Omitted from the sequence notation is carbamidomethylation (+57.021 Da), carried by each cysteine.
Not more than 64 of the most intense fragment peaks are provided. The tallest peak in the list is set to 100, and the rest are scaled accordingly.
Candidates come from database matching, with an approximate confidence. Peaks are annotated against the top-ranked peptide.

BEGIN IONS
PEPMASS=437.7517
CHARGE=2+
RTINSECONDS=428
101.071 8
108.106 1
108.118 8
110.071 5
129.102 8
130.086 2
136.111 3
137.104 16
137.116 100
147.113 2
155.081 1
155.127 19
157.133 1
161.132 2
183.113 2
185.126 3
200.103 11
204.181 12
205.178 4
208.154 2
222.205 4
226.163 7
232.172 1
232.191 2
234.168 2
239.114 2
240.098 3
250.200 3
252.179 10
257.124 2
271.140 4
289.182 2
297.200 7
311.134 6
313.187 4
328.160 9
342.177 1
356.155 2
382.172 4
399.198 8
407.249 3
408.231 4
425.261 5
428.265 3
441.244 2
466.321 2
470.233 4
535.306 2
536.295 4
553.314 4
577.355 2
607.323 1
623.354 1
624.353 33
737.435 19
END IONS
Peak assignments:
- 101.071: imm. Q
- 137.116: y1-H2O
- 155.127: y1
- 234.168: y2-H2O
- 252.179: y2
- 536.295: b5
Putative peptide: K[Label:13C(6)15N(2)]SQSPSPK[Label:13C(6)15N(2)]
Confidence in the match: 35%
Measured neutral mass: 873.489 Da

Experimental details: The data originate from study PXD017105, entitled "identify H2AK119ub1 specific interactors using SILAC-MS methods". Sampled organism(s): Homo sapiens. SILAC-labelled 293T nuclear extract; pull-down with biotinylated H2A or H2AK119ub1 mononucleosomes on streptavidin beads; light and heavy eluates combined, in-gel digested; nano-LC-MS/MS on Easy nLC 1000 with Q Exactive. The sample: strain: HEK293T; material: nuclear extract pull-down; extract: mononucleosome pull-down, in-gel digest; bait: H2AK119ub1 mononucleosome and unmodified H2A mononucleosome mixed. Protease: trypsin. Instrument: Q Exactive (fragmentation by HCD).